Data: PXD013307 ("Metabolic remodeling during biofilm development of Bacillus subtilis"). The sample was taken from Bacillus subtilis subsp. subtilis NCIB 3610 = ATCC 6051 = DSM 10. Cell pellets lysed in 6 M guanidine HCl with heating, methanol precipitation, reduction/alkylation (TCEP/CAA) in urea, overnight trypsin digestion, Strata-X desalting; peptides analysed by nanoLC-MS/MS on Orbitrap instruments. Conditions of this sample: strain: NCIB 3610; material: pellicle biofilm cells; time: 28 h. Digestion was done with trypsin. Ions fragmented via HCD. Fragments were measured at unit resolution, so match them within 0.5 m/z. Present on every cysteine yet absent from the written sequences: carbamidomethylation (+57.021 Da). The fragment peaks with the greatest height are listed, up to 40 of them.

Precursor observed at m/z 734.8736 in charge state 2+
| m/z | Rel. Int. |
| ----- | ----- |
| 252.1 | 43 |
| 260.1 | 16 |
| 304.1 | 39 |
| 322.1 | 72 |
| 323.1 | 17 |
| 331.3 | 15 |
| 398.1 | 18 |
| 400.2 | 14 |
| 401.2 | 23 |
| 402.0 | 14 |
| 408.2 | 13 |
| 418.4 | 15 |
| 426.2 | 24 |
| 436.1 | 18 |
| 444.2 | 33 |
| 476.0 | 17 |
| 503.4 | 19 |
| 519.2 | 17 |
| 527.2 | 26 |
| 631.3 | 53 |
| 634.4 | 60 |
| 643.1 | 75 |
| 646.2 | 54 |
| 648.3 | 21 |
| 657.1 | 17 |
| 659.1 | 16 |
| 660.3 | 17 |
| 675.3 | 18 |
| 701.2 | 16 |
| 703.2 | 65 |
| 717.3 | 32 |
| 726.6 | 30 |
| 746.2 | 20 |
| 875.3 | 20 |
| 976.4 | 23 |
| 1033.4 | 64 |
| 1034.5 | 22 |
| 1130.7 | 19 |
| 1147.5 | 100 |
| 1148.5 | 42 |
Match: AIHNGTEDTEIIR
ID confidence: 99%
Formula: C61H101N19O23; Calculated mass: 1467.7318 Da; Share of listed intensity explained: 48%; Cleavages seen: 7 of 12; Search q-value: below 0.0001; Source protein: Uncharacterized HTH-type transcriptional regulator YdhC (ydhC, O05494); Observed mass: 1467.733 Da
Assigned peaks: {"b3-H2O": 304.1, "b3": 322.1, "y3": 401.2, "a4": 408.2, "b4": 436.1, "y5": 631.3, "y11^2+": 643.1, "precursor-NH3^2+": 726.6, "y7": 875.3, "y8": 976.4, "y9": 1033.4, "y9 13C": 1034.5, "y10": 1147.5, "y10 13C": 1148.5}